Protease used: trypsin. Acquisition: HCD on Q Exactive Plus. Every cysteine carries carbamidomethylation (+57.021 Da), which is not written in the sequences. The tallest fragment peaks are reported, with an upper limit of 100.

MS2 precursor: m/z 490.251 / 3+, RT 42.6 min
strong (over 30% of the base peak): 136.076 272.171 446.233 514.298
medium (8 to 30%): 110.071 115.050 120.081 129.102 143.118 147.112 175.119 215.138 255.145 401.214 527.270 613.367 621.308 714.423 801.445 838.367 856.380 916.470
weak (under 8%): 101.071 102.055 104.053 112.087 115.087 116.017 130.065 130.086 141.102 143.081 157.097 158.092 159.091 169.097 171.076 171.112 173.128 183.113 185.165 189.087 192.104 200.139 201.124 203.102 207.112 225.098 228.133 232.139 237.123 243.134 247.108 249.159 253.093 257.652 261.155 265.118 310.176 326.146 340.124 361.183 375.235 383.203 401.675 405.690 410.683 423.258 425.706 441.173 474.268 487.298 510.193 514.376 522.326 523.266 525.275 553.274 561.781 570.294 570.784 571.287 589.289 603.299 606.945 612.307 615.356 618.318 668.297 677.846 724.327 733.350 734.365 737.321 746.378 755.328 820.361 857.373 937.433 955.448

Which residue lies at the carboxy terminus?
R (arginine).

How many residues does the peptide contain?
14 residues.

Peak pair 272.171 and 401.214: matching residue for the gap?
Between the peaks lies a gap of 129.043, matching glutamate (E), for which the residue mass is 129.043.

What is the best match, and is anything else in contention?
GGLTSHDSTVLEPR
Confidence: confident, 99%

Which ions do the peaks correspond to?
Imm-E = 102.06; Imm-H = 110.07; Imm-R-NH3 = 112.09; b2 = 115.05; internal GL-CO = 143.12; y1-NH3 = 158.09; internal TS-H2O = 171.08; internal GL = 171.11; internal TV-CO = 173.13; y1 = 175.12; internal TV-H2O = 183.11; internal TS = 189.09; y3-H2O(2+) = 192.10; a3 = 200.14; internal TV = 201.12; internal LT = 215.14; internal SH = 225.10; b3 = 228.13; internal LE = 243.13; internal HD = 253.09; y2-NH3 = 255.15; y4(2+) = 257.65; y2 = 272.17; internal TSH = 326.15; internal SHD = 340.12; y3-H2O = 383.20; y3 = 401.21; internal TSHD = 441.17; y4 = 514.30; a6 = 525.28; y9(2+) = 527.27; b6 = 553.27; y10-H2O(2+) = 561.78; y10(2+) = 570.78; y10(2+) iso1 = 571.29; y11-H2O(2+) = 612.31; y5 = 613.37; y11(2+) = 621.31; b7 = 668.30; y12(2+) = 677.85; y6 = 714.42; b8-H2O = 737.32; b8 = 755.33; y7 = 801.45; b9-H2O = 838.37; b9 = 856.38; y8 = 916.47; b10-H2O = 937.43; b10 = 955.45

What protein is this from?
Uncharacterized protein (AXG93_4343s1510, A0A176VVR0), residues 476 to 489.